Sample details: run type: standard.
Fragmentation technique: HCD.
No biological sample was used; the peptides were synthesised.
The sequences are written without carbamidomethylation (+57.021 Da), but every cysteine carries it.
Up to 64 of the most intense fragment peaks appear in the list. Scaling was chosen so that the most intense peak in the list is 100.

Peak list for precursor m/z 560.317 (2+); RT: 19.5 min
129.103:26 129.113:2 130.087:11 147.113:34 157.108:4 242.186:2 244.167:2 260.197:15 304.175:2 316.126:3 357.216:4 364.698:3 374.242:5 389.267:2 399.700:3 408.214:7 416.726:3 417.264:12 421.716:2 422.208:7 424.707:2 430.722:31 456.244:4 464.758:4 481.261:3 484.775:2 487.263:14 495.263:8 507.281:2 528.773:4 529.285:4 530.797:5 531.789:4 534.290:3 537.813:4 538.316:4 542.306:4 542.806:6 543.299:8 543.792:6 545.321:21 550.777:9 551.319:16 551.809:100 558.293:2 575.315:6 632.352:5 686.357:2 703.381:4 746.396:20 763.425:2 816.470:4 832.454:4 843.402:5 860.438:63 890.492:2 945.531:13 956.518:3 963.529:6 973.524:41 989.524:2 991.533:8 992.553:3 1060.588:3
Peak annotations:
  551.809 parent-NH3²⁺
  860.438 b7
  973.524 b8
  147.113 y1
  430.722 b7²⁺
  129.103 y1-H2O
  545.321 b4
  746.396 b6
  551.319 parent-H2O²⁺
  260.197 y2
  487.263 b8²⁺
  945.531 a8
  417.264 b3
  130.087 y1-NH3
  422.208 b7-NH3²⁺
  575.315 y5
  963.529 y8
  632.352 b5
  374.242 y3
  703.381 y6
  357.216 y3-NH3
  316.126 int(SNN)
  364.698 b6-H2O²⁺
  242.186 y2-H2O
  421.716 b7-H2O²⁺
  389.267 a3
  304.175 b2
  129.113 a1
  558.293 y5-NH3
Candidates, best first: {"RFIQSNNLK": "99%"}
PTMs: none; Elemental formula: C49H82N16O14; Neutral mass: 1118.619 Da; Residues whose order the peaks leave open: none